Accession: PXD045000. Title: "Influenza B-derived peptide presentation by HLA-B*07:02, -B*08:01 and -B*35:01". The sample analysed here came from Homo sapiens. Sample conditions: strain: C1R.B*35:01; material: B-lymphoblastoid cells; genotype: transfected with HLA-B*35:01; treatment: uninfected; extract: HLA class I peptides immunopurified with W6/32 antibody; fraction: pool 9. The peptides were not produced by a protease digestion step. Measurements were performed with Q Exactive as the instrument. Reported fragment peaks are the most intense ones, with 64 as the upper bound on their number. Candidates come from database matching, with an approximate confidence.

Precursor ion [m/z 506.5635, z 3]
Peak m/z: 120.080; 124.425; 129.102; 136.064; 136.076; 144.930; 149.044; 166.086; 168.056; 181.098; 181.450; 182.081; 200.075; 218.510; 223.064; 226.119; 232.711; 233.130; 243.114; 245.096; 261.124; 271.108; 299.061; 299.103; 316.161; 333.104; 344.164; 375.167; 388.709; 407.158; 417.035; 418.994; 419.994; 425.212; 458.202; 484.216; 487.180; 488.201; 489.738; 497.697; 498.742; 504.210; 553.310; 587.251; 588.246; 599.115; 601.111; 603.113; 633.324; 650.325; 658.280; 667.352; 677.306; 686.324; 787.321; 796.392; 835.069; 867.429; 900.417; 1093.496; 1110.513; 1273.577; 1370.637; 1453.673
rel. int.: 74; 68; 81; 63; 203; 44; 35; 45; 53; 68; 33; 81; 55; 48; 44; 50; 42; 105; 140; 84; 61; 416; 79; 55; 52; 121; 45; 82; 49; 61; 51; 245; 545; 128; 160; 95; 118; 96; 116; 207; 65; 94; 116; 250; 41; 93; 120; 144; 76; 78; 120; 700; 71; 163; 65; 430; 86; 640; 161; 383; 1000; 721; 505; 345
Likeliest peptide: M(ox)PYNEAENKRSY
Estimated probability: 0.99
Lower-ranked matches: none close
Chemical formula: C64H96N18O23S; Calculated mass: 1516.6616 Da; Precursor mass error: +4.6 ppm; Matched intensity: 58%; From protein: tRNA dimethylallyltransferase (TRIT1, Q9H3H1); Position in protein: 383-394; Neutral mass: 1516.669 Da; Residues the ladder does not order: R10-S11
Interpreted peaks: 182.081 y1; 425.212 y3; 553.310 y4; 667.352 y5; 796.392 y6; 867.429 y7; 498.742 y8++; 1110.513 y9; 1273.577 y10; 1370.637 y11; 245.096 b2; 650.325 y5-NH3; 489.738 y8-H2O++; 1093.496 y9-NH3; 677.306 y11-NH3++; 181.098 b2-CH4SO; 458.202 b4-CH4SO; 658.280 b6-CH4SO; 787.321 b7-CH4SO; 233.130 int(PY-CO); 261.124 int(PY); 375.167 int(PYN); 407.158 int(YNE); 504.210 int(PYNE); 136.076 Imm-Y